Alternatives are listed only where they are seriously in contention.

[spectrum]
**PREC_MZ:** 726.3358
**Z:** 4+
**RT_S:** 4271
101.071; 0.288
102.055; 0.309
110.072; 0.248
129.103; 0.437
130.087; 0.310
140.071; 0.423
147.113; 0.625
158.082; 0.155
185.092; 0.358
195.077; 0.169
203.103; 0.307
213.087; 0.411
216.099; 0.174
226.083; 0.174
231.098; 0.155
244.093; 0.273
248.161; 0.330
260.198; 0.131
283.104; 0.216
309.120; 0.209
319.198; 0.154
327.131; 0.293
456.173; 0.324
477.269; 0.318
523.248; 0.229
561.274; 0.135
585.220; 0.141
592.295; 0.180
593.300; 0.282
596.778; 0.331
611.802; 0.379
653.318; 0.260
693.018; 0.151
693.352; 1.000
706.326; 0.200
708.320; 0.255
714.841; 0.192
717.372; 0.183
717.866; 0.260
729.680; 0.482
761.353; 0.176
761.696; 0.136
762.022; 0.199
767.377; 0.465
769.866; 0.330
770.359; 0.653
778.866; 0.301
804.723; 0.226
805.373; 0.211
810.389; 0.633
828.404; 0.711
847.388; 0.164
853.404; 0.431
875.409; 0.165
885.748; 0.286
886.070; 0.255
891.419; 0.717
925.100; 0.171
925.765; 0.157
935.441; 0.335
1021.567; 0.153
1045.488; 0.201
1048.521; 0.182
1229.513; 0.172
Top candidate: ETNEELRC[Carbamidomethyl]SQVQQDHLNQTDASATK
Match confidence: firm, 99%
PTMs: carbamidomethylation on C8; Calculated monoisotopic mass: 2901.3159 Da; Matched intensity: 61%; Bond coverage: 17 of 24; Protein: Protein Hook homolog 1 (HOOK1, Q9UJC3); Observed mass: 2901.314 Da; Residues whose order the peaks leave open: R7-Q10, Q13-D14, N17-T19, A21-S22
Marked peaks: imm Q = 101.07 | a1 = 102.06 | imm H = 110.07 | y1-H2O = 129.10 | y1-NH3 = 130.09 | y1 = 147.11 | a2 = 203.10 | b2-H2O = 213.09 | internal TN = 216.10 | internal NE-H2O = 226.08 | b2 = 231.10 | internal NE = 244.09 | y2 = 248.16 | y3 = 319.20 | b3-H2O = 327.13 | b4-H2O = 456.17 | y5 = 477.27 | b5-H2O = 585.22 | y6 = 592.30 | y11^2+ = 593.30 | y13-NH3^2+ = 706.33 | y13^2+ = 714.84 | y19^3+ = 729.68 | y20^3+ = 767.38 | y14-H2O^2+ = 769.87 | y14-NH3^2+ = 770.36 | y14^2+ = 778.87 | y21^3+ = 810.39 | y15^2+ = 828.40 | y22^3+ = 853.40 | y23^3+ = 891.42 | y24^3+ = 925.10 | y9 = 935.44 | y10 = 1048.52

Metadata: Taxon: Homo sapiens. The sample: method: Q Exactive, LC-MS/MS. The proteins were cleaved with trypsin. Precursors were fragmented using HCD.